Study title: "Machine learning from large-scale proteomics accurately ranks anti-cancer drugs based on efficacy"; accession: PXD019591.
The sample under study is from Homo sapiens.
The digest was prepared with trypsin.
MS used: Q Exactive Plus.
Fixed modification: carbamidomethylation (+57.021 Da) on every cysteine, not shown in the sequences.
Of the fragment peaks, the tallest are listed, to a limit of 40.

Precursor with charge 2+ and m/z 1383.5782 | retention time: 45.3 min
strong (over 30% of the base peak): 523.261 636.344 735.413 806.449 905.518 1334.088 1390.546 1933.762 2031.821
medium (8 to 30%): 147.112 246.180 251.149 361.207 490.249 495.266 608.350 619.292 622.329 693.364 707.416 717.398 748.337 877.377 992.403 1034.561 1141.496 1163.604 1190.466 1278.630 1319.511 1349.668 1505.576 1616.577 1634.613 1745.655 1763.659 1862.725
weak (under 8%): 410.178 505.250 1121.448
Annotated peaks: 147.112 -> y1, 246.180 -> y2, 251.149 -> int(HL), 361.207 -> y3, 410.178 -> int(SGQH), 490.249 -> y4, 495.266 -> a5, 505.250 -> b5-H2O, 523.261 -> b5, 608.350 -> a6, 619.292 -> y5, 636.344 -> b6, 707.416 -> a7, 717.398 -> b7-H2O, 735.413 -> b7, 748.337 -> y6, 806.449 -> b8, 877.377 -> y7, 905.518 -> b9, 992.403 -> y8, 1034.561 -> b10, 1121.448 -> y9, 1163.604 -> b11, 1190.466 -> y10-H3PO4, 1278.630 -> b12, 1319.511 -> y11-H3PO4, 1349.668 -> b13, 1390.546 -> y12-H3PO4, 1505.576 -> y13-H3PO4, 1634.613 -> y14-H3PO4, 1763.659 -> y15-H3PO4, 1862.725 -> y16-H3PO4, 1933.762 -> y17-H3PO4
Candidate sequences:
#1 ISGQHLVAVEEDAES[Phospho]EDEEEEDVK [firm, 99%]
Formula: C110H173N28O53P
Calculated monoisotopic mass: 2765.1440 Da
Mass error: -0.8 ppm
Organism: Homo sapiens
Neutral mass: 2765.142 Da
Cleavage: one end was not made by the enzyme
Order taken from the database: I1-H5, E14-S15